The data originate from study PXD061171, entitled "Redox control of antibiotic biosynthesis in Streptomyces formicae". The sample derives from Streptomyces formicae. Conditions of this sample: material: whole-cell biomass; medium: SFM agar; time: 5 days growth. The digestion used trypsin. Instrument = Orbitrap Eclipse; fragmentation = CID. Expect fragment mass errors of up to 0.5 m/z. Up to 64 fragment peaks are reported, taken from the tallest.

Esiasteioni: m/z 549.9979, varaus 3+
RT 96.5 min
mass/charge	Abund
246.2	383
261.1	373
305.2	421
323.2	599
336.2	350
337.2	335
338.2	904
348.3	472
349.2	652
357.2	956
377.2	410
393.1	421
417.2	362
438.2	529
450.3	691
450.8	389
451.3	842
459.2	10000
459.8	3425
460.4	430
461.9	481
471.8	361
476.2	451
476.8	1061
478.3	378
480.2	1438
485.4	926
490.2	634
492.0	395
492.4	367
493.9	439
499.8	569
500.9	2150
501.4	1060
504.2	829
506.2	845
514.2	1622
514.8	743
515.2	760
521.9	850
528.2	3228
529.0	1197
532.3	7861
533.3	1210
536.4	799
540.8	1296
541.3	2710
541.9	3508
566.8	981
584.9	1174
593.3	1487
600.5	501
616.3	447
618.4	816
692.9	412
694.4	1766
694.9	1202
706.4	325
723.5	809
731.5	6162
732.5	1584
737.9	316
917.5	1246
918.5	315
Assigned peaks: y2 (246.2); y3 (393.1); y8²⁺ (459.2); b6²⁺ (471.8); y4 (480.2); b7²⁺ (528.2); b8²⁺ (584.9); y5 (593.3); b3-H2O (600.5); b3 (618.4); y6 (706.4); b4 (731.5); b4+i (732.5); y8 (917.5); y8+i (918.5)
Shortlist:
- [+304.2071]-VLTIPNILSM[+15.9949]AR [0.99]
Modifications: a TMTpro tag on the N-terminus and oxidation on M10; Calculated monoisotopic mass: 1646.9714 Da; Error: +0.3 ppm; Matched intensity: 37%; Cleavages seen: 7 of 11; Measured neutral mass: 1646.972 Da; Order not shown by the fragments: V1-T3, P5-N6, A11-R12